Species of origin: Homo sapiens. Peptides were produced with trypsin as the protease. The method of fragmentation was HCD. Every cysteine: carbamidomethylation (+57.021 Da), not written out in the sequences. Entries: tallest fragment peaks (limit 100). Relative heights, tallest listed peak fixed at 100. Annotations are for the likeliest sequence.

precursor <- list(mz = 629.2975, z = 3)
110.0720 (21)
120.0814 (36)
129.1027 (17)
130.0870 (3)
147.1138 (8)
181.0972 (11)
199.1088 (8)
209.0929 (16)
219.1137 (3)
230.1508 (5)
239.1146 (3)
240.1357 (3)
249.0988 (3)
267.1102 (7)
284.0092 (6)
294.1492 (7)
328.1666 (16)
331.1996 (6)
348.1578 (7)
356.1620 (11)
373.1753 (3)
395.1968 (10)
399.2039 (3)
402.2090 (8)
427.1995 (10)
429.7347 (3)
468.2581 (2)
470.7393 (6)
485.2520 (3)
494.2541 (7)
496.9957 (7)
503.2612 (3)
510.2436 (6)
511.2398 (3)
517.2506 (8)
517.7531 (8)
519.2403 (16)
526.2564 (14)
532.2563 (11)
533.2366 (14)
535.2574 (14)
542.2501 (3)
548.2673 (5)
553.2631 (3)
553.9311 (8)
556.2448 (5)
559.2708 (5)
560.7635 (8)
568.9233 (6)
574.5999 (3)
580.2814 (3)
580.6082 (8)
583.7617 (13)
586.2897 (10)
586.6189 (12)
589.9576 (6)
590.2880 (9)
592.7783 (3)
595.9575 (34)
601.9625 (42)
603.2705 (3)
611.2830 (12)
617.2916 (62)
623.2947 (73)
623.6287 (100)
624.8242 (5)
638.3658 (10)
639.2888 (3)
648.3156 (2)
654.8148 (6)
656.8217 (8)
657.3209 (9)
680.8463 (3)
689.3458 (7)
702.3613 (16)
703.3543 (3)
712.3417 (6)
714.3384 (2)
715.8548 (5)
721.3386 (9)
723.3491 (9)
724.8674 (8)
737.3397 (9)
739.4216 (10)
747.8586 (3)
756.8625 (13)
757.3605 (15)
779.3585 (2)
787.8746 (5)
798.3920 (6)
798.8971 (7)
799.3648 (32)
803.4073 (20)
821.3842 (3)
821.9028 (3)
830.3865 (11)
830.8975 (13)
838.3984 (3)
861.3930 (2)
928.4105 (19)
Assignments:
147.1138 → y1
294.1492 → y2
395.1968 → y3
532.2563 → y4
702.3613 → y6
803.4073 → y7
402.2090 → y7 2+
470.7393 → y8 2+
535.2574 → y9 2+
592.7783 → y10 2+
656.8217 → y11 2+
721.3386 → y12 2+
756.8625 → y13 2+
830.3865 → y14 2+
553.9311 → y14 3+
542.2501 → b9 2+
129.1027 → y1-H2O
130.0870 → y1-NH3
230.1508 → y2-CH4SO
331.1996 → y3-CH4SO
468.2581 → y4-CH4SO
638.3658 → y6-CH4SO
503.2612 → y9-CH4SO 2+
526.2564 → y9-H2O 2+
624.8242 → y11-CH4SO 2+
648.3156 → y11-NH3 2+
689.3458 → y12-CH4SO 2+
712.3417 → y12-H2O 2+
724.8674 → y13-CH4SO 2+
747.8586 → y13-H2O 2+
798.3920 → y14-CH4SO 2+
821.3842 → y14-H2O 2+
209.0929 → b2-H2O
356.1620 → b3-H2O
427.1995 → b4-H2O
556.2448 → b5-H2O
799.3648 → b7-H2O
928.4105 → b8-H2O
533.2366 → b9-H2O 2+
583.7617 → b10-H2O 2+
737.3397 → b13-H2O 2+
787.8746 → b14-H2O 2+
861.3930 → b15-H2O 2+
199.1088 → a2
623.2947 → p-H2O 3+
623.6287 → p-NH3 3+
219.1137 → internal-FA
239.1146 → internal-HT
249.0988 → internal-EH-H2O
267.1102 → internal-EH
348.1578 → internal-FAE
373.1753 → internal-EKD
110.0720 → imm H
120.0814 → imm F
657.3209 → y11 2+ isotope
757.3605 → y13 2+ isotope
798.8971 → y14-CH4SO 2+ isotope
Candidates, best first:
  EPFAEKDEHTGIHTM[Oxidation]K (prob. 0.99)
Modifications: oxidation on M15; Elemental formula: C81H124N22O28S; Matched intensity: 64%; Protein: Protein FAM9A (FAM9A, Q8IZU1); Position in protein: 104-119; Taxon: Homo sapiens; Stretches of unproven order: E1-P2, G11-I12